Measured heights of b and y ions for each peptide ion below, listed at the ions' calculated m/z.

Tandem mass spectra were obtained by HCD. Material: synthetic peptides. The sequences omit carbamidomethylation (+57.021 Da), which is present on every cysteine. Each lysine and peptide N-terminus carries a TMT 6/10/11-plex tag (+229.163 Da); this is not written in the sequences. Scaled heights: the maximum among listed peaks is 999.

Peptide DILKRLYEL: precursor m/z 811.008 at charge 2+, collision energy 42
345.197 : 999 [b1]
458.281 : 420 [b2]
464.815 : 70 [b4++]
525.829 : 50 [y6++]
542.866 : 290 [b5++]
571.365 : 350 [b3]
582.371 : 300 [y7++]
599.408 : 50 [b6++]
638.913 : 519 [y8++]
680.939 : 100 [b7++]
693.393 : 130 [y5]
745.461 : 130 [b8++]
928.623 : 80 [b4]
1050.651 : 80 [y6]
1163.735 : 210 [y7]
1276.819 : 260 [y8]

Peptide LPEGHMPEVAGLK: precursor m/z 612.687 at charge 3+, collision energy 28
343.254 : 80 [b1]
376.276 : 170 [y1]
382.219 : 999 [b5++]
447.739 : 430 [b6++]
471.795 : 659 [y7++]
489.360 : 90 [y2]
496.265 : 30 [b7++]
537.315 : 120 [y8++]
546.381 : 450 [y3]
560.787 : 300 [b8++]
569.350 : 60 [b3]
610.321 : 290 [b9++]
617.418 : 460 [y4]
626.371 : 150 [b4]
634.355 : 40 [y10++]
645.839 : 200 [b10++]
674.350 : 90 [b11++]
716.487 : 200 [y5]
730.892 : 30 [b12++]
747.403 : 30 [y12++]
763.430 : 250 [b5]
845.529 : 50 [y6]
894.471 : 430 [b6]
942.582 : 529 [y7]
1073.623 : 20 [y8]

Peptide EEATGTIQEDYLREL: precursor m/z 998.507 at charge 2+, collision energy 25
359.213 : 230 [b1]
417.246 : 110 [y3]
488.255 : 440 [b2]
530.330 : 70 [y4]
559.292 : 250 [b3]
660.340 : 220 [b4]
693.393 : 999 [y5]
717.362 : 70 [b5]
808.420 : 180 [y6]
818.409 : 120 [b6]
819.404 : 30 [y14++]
868.439 : 260 [b13++]
931.493 : 170 [b7]
932.960 : 260 [b14++]
937.463 : 70 [y7]
1059.552 : 100 [b8]
1065.521 : 120 [y8]
1178.605 : 30 [y9]
1188.595 : 110 [b9]
1279.653 : 40 [y10]
1303.621 : 370 [b10]
1336.674 : 80 [y11]
1437.722 : 60 [y12]
1466.685 : 30 [b11]
1508.759 : 70 [y13]
1637.802 : 30 [y14]

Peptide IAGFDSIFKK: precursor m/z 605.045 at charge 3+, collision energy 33
343.254 : 470 [b1]
367.270 : 60 [y2++]
376.276 : 270 [y1]
414.291 : 180 [b2]
440.805 : 160 [y3++]
471.313 : 70 [b3]
497.347 : 70 [y4++]
540.863 : 999 [y5++]
598.376 : 60 [y6++]
618.381 : 70 [b4]
700.421 : 140 [y8++]
719.429 : 70 [b9++]
733.408 : 460 [b5]
733.534 : 40 [y2]
735.940 : 430 [y9++]
880.602 : 110 [y3]

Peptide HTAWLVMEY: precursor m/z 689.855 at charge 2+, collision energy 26
182.081 : 60 [y1]
311.124 : 90 [y2]
363.200 : 220 [b4++]
367.229 : 30 [b1]
419.742 : 909 [b5++]
442.164 : 160 [y3]
468.277 : 20 [b2]
469.276 : 849 [b6++]
534.797 : 170 [b7++]
539.314 : 150 [b3]
541.233 : 30 [y4]
599.318 : 210 [b8++]
725.393 : 320 [b4]
838.477 : 699 [b5]
937.546 : 999 [b6]
1068.586 : 280 [b7]
1197.629 : 70 [b8]

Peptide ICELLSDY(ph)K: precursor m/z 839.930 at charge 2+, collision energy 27
343.254 : 579 [b1]
376.276 : 210 [y1]
503.285 : 170 [b2]
619.305 : 999 [y2]
632.328 : 350 [b3]
734.332 : 190 [y3]
745.412 : 440 [b4]
821.364 : 719 [y4]
858.496 : 579 [b5]
934.448 : 360 [y5]
945.528 : 100 [b6]
1047.532 : 300 [y6]
1060.555 : 639 [b7]
1303.584 : 50 [b8]
1336.606 : 310 [y8]

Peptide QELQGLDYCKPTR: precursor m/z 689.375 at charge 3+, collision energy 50
175.119 : 519 [y1]
276.167 : 20 [y2]
358.229 : 589 [b1]
373.219 : 240 [y3]
487.271 : 999 [b2]
527.289 : 60 [y6++]
600.355 : 290 [b3]
728.414 : 190 [b4]
730.477 : 30 [y4]
785.435 : 160 [b5]
890.508 : 30 [y5]
1013.547 : 90 [b7]
1053.571 : 90 [y6]
1168.598 : 30 [y7]

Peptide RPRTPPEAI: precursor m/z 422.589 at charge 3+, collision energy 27
132.102 : 300 [y1]
193.639 : 30 [b1++]
203.139 : 180 [y2]
320.216 : 30 [b3++]
370.740 : 40 [b4++]
386.271 : 10 [b1]
429.234 : 10 [y4]
467.793 : 20 [b6++]
526.287 : 130 [y5]
532.314 : 999 [b7++]
567.833 : 729 [b8++]

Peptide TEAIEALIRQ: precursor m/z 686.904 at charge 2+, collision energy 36
147.076 : 111 [y1]
331.218 : 333 [b1]
416.262 : 111 [y3]
460.260 : 444 [b2]
531.298 : 333 [b3]
600.383 : 666 [y5]
613.869 : 999 [b9++]
644.382 : 333 [b4]
729.425 : 222 [y6]
773.424 : 666 [b5]
842.509 : 111 [y7]
844.461 : 777 [b6]
913.547 : 333 [y8]
957.545 : 555 [b7]
1042.589 : 222 [y9]
1070.630 : 222 [b8]